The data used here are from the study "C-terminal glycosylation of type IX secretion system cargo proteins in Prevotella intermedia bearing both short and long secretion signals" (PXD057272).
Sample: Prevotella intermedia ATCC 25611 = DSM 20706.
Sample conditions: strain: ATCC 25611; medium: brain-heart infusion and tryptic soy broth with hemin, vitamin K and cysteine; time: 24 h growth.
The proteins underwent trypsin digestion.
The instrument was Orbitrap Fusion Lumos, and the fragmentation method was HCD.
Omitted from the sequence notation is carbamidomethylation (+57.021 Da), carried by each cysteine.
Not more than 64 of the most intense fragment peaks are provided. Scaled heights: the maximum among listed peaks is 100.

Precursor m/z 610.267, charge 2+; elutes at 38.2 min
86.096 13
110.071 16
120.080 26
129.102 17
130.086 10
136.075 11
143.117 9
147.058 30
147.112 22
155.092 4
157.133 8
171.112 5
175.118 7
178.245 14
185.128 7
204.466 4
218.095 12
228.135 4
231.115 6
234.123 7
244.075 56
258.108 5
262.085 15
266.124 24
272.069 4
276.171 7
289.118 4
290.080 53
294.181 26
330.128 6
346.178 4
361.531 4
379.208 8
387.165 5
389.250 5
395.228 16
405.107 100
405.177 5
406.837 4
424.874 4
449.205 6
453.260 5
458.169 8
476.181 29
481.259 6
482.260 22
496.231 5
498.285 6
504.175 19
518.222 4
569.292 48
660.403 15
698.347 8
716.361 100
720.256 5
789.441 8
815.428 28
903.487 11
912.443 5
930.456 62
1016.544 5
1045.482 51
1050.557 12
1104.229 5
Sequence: [Carbamyl]-MDDVFSSTFK
P(correct): 80%
Neutral mass: 1218.519 Da
What each peak is: 120.080 imm. F | 129.102 y1-H2O | 130.086 y1-NH3 | 147.058 a1 | 147.112 y1 | 262.085 a2 | 272.069 b2-H2O | 276.171 y2-H2O | 290.080 b2 | 294.181 y2 | 330.128 internal-DDV | 395.228 y3 | 405.107 b3 | 449.205 internal-DVFS | 476.181 a4 | 482.260 y4 | 504.175 b4 | 569.292 y5 | 698.347 y6-H2O | 716.361 y6 | 815.428 y7 | 912.443 y8-H2O | 930.456 y8 | 1045.482 y9